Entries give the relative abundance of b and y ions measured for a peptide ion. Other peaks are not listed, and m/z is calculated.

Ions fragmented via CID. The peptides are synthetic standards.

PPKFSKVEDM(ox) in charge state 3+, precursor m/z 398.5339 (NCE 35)
166.053	230	y1
235.642	38	b4²⁺
281.080	154	y2
319.147	77	y5²⁺
323.208	77	b3
343.205	230	b6²⁺
362.663	77	y6²⁺
392.739	384	b7²⁺
457.261	346	b8²⁺
509.191	38	y4
514.774	999	b9²⁺
548.771	500	y9²⁺
557.308	38	b5
637.286	38	y5

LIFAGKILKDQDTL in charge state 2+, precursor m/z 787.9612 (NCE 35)
227.175	40	b2
233.150	20	y2
348.177	20	y3
372.244	20	b7²⁺
374.244	150	b3
428.786	20	b8²⁺
445.281	150	b4
473.266	20	y8²⁺
476.235	130	y4
502.302	110	b5
550.347	80	b10²⁺
565.824	40	y10²⁺
591.262	90	y5
601.343	150	y11²⁺
614.377	130	b11²⁺
630.397	340	b6
671.890	999	b12²⁺
674.877	979	y12²⁺
719.357	460	y6
722.414	719	b13²⁺
731.419	310	y13²⁺
743.481	480	b7
832.441	440	y7
856.565	599	b8
945.525	380	y8
984.660	330	b9
1073.620	140	y9
1099.687	470	b10
1130.642	290	y10
1201.679	160	y11
1227.746	130	b11
1342.773	60	b12
1348.747	110	y12

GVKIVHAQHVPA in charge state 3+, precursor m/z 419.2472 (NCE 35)
187.108	270	y2
286.176	10	y3
317.705	30	b6²⁺
398.276	10	b4
486.275	190	y9²⁺
535.317	999	b10²⁺
550.322	40	y10²⁺
551.294	30	y5
583.843	10	b11²⁺